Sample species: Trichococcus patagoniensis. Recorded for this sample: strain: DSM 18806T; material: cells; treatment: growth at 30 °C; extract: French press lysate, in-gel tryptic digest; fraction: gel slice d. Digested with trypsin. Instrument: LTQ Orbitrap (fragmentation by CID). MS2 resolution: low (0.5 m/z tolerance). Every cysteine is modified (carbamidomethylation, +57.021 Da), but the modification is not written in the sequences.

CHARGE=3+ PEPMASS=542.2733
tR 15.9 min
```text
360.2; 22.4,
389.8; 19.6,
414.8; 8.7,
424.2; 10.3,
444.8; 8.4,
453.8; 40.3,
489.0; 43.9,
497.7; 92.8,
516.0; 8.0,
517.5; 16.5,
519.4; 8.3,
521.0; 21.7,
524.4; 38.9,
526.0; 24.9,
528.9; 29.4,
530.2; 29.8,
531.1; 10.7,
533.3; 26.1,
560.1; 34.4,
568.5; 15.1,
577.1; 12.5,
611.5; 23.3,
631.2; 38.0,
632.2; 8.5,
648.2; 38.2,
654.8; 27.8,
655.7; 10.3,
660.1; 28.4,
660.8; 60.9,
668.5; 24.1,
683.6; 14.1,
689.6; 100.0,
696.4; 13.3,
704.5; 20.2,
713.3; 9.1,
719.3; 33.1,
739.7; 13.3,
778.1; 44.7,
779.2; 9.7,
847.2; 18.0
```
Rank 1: KSTPYAAQM(+15.99)AAEAAAK 99%
PTMs: oxidation on M9 | Elemental formula: C69H113N19O24S | Monoisotopic mass: 1623.7927 Da | Precursor error: +3.3 ppm | Explained intensity: 57% | Bonds covered: 9 of 15 | Source protein: Small ribosomal subunit protein uS11 (rpsK, A0A2T5IP70) | Protein positions: 56-71 | Precursor neutral mass: 1623.798 Da | Residues the ladder does not order: K1-T3, P4-Y5, E12-A14, A15-K16
Peak identities:
m/z 360.2: y(4) or b(7)++
m/z 389.8: y(8)++
m/z 424.2: b(8)++
m/z 453.8: y(9)++
m/z 489.0: y(5) or y(10)++
m/z 497.7: b(9)++
m/z 524.4: y(11)++ or b(10)-H2O++
m/z 533.3: b(10)++
m/z 560.1: y(6)
m/z 568.5: b(11)++
m/z 577.1: b(5)
m/z 631.2: y(7)
m/z 632.2: y(7) M+1
m/z 648.2: b(6)
m/z 654.8: y(13)++
m/z 704.5: b(14)++
m/z 719.3: b(7)
m/z 739.7: b(15)++ or y(15)-H2O++
m/z 778.1: y(8)
m/z 779.2: y(8) M+1
m/z 847.2: b(8)